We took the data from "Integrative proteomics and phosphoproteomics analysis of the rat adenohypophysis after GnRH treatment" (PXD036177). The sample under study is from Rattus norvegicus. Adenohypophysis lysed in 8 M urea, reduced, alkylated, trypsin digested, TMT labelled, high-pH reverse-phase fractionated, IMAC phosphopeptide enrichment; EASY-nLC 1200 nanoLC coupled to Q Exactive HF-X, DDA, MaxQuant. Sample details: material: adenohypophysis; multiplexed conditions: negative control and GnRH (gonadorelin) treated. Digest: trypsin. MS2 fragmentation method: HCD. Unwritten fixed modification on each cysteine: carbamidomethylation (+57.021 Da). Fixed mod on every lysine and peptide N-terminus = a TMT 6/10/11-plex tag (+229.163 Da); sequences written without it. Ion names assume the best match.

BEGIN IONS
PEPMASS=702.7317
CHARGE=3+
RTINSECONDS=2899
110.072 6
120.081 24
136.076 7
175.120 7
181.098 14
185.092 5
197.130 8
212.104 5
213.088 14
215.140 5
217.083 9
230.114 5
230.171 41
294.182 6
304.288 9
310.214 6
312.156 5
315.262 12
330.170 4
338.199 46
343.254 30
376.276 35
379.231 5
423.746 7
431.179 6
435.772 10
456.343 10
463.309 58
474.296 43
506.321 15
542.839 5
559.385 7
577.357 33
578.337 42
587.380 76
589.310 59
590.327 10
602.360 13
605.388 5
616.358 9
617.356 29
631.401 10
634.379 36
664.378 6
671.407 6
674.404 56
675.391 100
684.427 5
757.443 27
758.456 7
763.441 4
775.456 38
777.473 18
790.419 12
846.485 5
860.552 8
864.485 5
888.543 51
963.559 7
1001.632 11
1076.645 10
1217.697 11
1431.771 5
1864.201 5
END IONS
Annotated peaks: y1 376.276, y2 463.309, y3 578.337, y4 675.391, y4²⁺ 338.199, y5 790.419, b2 506.321, b3 577.357, b4 674.404, b5 775.456, b6 888.543, b7 1001.632, b9 1217.697, b5-H2O 757.443, a6 860.552, int DP-CO 185.092, int TI-H2O 197.130, int DP 213.088, int TI 215.140, int TD 217.083, int VDP 312.156, int LTD 330.170, int TDVD 431.179, Imm-Y 136.076, cleaved tag 230.171
ID: YIAPTILTDVDPN[Deamidated]SK
Chance of being right: 98%
Chemical formula: C90[13C]8H158N18[15N]2O30
Bond coverage: 12 of 14
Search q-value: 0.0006
Protein match: Aldehyde dehydrogenase family 3 member A2 (Aldh3a2, P30839)
Order not fixed by the main ion series: Y1-I2, T8-D9